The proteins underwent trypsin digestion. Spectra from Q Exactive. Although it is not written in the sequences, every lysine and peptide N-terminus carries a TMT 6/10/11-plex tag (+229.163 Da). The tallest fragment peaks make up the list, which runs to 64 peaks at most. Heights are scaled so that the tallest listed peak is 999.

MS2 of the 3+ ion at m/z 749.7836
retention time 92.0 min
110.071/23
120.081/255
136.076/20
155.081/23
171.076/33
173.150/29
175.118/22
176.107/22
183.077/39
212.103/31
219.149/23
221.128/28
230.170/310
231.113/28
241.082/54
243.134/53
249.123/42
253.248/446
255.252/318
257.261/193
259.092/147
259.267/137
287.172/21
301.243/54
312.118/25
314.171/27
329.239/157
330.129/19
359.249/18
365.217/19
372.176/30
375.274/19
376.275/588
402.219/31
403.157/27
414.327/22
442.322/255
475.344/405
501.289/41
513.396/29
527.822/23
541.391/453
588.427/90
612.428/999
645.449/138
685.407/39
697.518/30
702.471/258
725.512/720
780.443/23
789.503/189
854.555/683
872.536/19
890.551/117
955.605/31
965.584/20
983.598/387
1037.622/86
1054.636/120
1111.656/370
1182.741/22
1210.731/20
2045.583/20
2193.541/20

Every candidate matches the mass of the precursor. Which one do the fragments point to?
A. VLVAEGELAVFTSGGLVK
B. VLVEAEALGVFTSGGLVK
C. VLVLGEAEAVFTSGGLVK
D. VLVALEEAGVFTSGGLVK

D (VLVALEEAGVFTSGGLVK). How many b and y ions does each candidate match? 14 for A, 14 for B, 13 for C and 18 for D.

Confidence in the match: 99%
Interpreted peaks:
Imm-F 120.081
internal FT-CO 221.128
whole tag 230.170
internal FT-H2O 231.113
internal EE-H2O 241.082
internal LE 243.134
internal FT 249.123
internal EE 259.092
a1 301.243
internal EEA-H2O 312.118
internal ALE 314.171
b1 329.239
internal EEA 330.129
y1-NH3 359.249
internal LEE 372.176
y1 376.275
a2 414.327
b2 442.322
y2 475.344
a3 513.396
b3 541.391
y3 588.427
b4 612.428
y4 645.449
a5 697.518
y5 702.471
b5 725.512
y6 789.503
b6 854.555
y7-H2O 872.536
y7 890.551
a7 955.605
b7-H2O 965.584
b7 983.598
y8 1037.622
b8 1054.636
b9 1111.656
b10 1210.731